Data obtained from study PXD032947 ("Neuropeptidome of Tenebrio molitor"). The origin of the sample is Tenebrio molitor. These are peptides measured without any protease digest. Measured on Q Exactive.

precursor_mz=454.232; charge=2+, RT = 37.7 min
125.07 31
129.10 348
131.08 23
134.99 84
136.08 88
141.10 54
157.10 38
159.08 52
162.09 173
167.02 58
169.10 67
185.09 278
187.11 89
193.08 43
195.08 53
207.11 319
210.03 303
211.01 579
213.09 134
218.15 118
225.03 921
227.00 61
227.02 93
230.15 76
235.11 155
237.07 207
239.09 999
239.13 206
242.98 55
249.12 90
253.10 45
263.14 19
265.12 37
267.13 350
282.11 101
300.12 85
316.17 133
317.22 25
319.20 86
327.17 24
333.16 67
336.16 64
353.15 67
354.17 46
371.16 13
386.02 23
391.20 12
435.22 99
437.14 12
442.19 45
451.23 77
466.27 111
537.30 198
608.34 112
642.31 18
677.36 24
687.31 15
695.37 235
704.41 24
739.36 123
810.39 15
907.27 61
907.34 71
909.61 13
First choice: DPSAAFTKA [very high]
Modified residues: none; Calculated monoisotopic mass: 906.4447 Da; Matched intensity: 21%; Bond coverage: 6 of 8; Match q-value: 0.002; Protein: Peroxiredoxin-5 (GEV33_002862, A0A8J6HSB9); Species: Tenebrio molitor; Observed mass: 906.449 Da
Interpreted peaks:
185.09 a2
195.08 b2-H2O
213.09 b2
218.15 y2
282.11 b3-H2O
300.12 b3
319.20 y3
327.17 int PSAA
353.15 b4-H2O
371.16 b4
391.20 int AAFT
442.19 b5
466.27 y4
537.30 y5
608.34 y6
677.36 y7-H2O
695.37 y7